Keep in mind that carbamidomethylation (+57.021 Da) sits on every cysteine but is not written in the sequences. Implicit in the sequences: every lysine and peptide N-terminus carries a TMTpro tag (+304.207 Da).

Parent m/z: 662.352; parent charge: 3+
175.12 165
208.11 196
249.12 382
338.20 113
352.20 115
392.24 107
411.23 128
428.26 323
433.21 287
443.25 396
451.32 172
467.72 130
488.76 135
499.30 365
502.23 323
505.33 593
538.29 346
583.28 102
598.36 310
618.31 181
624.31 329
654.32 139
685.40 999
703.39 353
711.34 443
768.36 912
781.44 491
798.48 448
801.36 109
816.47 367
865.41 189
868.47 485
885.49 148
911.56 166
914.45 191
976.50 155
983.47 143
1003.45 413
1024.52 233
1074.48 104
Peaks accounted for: y1 (175.12), y4 (428.26), y5 (499.30), y6 (598.36), y7 (685.40), y8 (798.48), y9 (911.56), b1 (392.24), b2 (505.33), b4 (801.36), b5 (914.45), b6 (1074.48), y4-NH3 (411.23), b3-H2O (654.32), b4-H3PO4 (703.39), b5-H3PO4 (816.47), b6-H3PO4 (976.50)
Assignment: SLS[Phospho]ELCLISVAPGVR
Certainty: 0.98
Next best: none
PTMs: phosphorylation on S3 | Elemental formula: C77[13C]7H147N20[15N]2O28PS | Matched intensity: 43% | Cleavages seen: 11 of 14 | Measured neutral mass: 1984.034 Da

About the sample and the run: Experimental condition: fraction: 1. Proteins were proteolysed with trypsin. The fragmentation method was HCD.